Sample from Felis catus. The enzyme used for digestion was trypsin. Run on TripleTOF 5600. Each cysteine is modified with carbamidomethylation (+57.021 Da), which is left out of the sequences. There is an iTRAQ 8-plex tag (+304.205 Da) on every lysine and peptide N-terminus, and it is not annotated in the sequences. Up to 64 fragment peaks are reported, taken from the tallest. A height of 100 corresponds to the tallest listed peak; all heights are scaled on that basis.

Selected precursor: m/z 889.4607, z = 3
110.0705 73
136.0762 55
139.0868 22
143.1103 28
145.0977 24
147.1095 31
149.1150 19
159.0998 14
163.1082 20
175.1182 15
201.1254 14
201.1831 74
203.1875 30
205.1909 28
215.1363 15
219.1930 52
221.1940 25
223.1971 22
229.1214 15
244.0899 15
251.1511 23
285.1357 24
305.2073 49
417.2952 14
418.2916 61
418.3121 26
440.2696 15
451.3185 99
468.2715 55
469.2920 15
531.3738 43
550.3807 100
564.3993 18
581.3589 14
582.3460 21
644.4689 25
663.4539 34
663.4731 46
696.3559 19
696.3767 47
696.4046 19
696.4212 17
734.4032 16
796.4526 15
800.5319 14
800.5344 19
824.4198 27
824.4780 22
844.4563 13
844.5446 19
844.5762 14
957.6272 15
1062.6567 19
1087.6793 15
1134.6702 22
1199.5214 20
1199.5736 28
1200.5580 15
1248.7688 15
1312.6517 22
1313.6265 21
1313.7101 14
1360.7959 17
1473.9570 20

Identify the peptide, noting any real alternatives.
{"YLDQMEDLYEDFHIVK": "99%"}

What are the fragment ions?
110.0705	imm H
136.0762	imm Y
451.3185	y_1
468.2715	b_1
550.3807	y_2
581.3589	b_2
663.4731	y_3
696.3767	b_3
734.4032	y_9 2+
800.5319	y_4
1199.5736	b_7
1312.6517	b_8

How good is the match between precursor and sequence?
Computed m/z 889.4592, giving +1.6 ppm error.